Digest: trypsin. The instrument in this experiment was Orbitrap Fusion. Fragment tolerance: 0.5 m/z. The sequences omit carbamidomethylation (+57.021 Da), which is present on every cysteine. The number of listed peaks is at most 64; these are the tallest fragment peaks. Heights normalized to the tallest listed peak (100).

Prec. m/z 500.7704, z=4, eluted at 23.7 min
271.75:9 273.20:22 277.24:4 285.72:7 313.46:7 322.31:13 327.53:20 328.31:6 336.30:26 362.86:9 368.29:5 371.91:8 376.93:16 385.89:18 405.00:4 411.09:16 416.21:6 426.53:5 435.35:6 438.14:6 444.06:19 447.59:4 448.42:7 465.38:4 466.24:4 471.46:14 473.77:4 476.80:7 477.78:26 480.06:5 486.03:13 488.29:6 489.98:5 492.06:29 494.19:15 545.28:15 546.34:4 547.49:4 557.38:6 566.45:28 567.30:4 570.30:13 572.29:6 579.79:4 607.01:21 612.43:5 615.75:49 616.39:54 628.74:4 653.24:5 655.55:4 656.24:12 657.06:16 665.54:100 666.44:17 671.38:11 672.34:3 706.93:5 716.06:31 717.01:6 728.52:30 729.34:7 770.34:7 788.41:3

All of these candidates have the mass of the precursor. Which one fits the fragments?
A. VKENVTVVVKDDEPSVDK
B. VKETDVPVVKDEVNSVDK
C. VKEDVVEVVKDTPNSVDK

Candidate A, VKENVTVVVKDDEPSVDK. A count of matched b and y ions gives 22 for A, 11 for B and 11 for C.

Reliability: near certain
What each peak is: 273.20 = y5++, 336.30 = b6++, 385.89 = b7++, 411.09 = y11+++, 477.78 = y13+++, 545.28 = y5+, 546.34 = y5+ M+1, 566.45 = y10++, 570.30 = b5+, 615.75 = y11++, 656.24 = y6-H2O+ or y12-H2O++, 665.54 = y12++, 671.38 = b6+, 672.34 = b6+ M+1, 716.06 = y13++, 728.52 = b13++, 770.34 = b7+